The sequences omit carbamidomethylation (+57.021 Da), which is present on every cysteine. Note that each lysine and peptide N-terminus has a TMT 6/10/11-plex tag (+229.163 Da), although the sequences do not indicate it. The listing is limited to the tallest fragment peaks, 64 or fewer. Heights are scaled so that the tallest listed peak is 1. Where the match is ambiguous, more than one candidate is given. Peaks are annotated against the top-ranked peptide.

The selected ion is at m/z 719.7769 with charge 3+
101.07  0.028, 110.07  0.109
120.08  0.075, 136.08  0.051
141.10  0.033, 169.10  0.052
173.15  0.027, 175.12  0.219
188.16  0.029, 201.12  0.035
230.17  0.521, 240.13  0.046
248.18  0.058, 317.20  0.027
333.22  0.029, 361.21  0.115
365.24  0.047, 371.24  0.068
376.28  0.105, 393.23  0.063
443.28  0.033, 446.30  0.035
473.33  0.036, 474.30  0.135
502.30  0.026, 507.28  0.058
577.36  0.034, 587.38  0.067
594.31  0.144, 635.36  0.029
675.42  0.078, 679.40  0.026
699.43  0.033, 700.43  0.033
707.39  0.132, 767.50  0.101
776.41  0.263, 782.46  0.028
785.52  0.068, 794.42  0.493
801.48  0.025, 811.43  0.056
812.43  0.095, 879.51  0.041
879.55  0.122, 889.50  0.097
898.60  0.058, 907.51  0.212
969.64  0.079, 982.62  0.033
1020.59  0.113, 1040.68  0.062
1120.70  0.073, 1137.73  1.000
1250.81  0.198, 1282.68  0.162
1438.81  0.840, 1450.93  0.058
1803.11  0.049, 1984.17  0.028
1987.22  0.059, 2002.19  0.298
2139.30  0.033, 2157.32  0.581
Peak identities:
m/z 175.12: y1 +R
m/z 371.24: y3 +PV
m/z 785.52: y5 +GK
m/z 898.60: y6 +L
m/z 969.64: y7 +A
m/z 1040.68: y8 +A
m/z 1137.73: y9 +P
m/z 1250.81: y10 +L
m/z 1450.93: y12 +SI
m/z 393.23: b1 +Y
m/z 507.28: b2 +N
m/z 594.31: b3 +S
m/z 707.39: b4 +L
m/z 794.42: b5 +S
m/z 907.51: b6 +I
m/z 1020.59: b7 +L
m/z 1120.70: y9-NH3
m/z 776.41: b5-H2O
m/z 889.50: b6-H2O
m/z 365.24: a1
m/z 679.40: a4
m/z 879.51: a6
m/z 2157.32: parent
m/z 141.10: internal PA-CO
m/z 169.10: internal PA
m/z 201.12: internal SL
m/z 240.13: internal PAA
m/z 767.50: internal PAALGK
m/z 136.08: imm Y
m/z 230.17: intact tag
Best candidate: YNSLSILPAALGKPVR
Confidence: firm, 99%
Elemental formula: C94[13C]8H171N23[15N]2O25
Calculated monoisotopic mass: 2156.3087 Da
Intensity explained: 63%
Bonds covered: 13 of 15
From protein: Prostamide/prostaglandin F synthase (PRXL2B, Q8TBF2)
Residues: 108-123
Species: Homo sapiens
Observed mass: 2156.309 Da

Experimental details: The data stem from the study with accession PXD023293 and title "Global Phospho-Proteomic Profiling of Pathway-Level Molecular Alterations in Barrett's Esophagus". Material from Homo sapiens was analysed. Experimental condition: material: esophageal biopsy; multiplexed: Barrett's esophagus, paired adjacent normal and non-Barrett's control biopsies. Peptides were generated by digestion with trypsin. Which instrument? Q Exactive HF-X. The software merged each recognised isotope cluster into one peak at charge 1.